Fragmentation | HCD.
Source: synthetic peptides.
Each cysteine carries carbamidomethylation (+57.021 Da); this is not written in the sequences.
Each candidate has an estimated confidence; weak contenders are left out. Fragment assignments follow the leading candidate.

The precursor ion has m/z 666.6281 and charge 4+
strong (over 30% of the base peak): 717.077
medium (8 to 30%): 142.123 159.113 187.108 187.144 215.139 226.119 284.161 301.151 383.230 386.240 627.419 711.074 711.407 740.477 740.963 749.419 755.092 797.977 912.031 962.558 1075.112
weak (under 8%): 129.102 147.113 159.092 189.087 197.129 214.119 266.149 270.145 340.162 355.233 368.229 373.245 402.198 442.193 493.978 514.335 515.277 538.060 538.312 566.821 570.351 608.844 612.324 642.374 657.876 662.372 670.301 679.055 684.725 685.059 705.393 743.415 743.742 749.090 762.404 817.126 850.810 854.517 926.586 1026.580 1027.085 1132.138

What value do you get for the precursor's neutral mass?
2662.483 Da, i.e. (m/z − 1.00728) × 4.

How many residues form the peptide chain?
It has 24 residues.

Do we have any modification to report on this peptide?
Nope.

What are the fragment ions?
147.113 [y1], 386.240 [y4], 514.335 [y5], 627.419 [y6], 926.586 [y8], 493.978 [y13+++], 797.977 [y14++], 854.517 [y15++], 912.031 [y16++], 962.558 [y17++], 1026.580 [y18++], 684.725 [y18+++], 1075.112 [y19++], 717.077 [y19+++], 1132.138 [y20++], 755.092 [y20+++], 817.126 [y22+++], 850.810 [y23+++], 215.139 [b2], 129.102 [y1-H2O], 368.229 [y4-H2O], 197.129 [b2-H2O], 284.161 [b3-H2O], 383.230 [b4-H2O], 187.144 [a2], 662.372 [prec-NH3++++], 159.113 [internal-SV-CO], 187.108 [internal-SV], 189.087 [internal-TS], 214.119 [internal-VN], 226.119 [internal-PQ], 301.151 [internal-SVN], 340.162 [internal-NPQ], 402.198 [internal-TSVN], 442.193 [internal-PQTD], 670.301 [internal-PQTDID], 159.092 [imm W], 685.059 [y18+++ iso1], 1027.085 [y18++ iso1]

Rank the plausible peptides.
ITSVNPQTDIDGLRNIWIIKPAAK (99%)

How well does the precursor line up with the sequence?
m/z (calc) = 666.6274; error = +1.0 ppm.

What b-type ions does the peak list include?
b2.

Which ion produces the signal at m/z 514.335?
The signal at m/z 514.335 is annotated y5: the last 5 residues (KPAAK), charge 1+.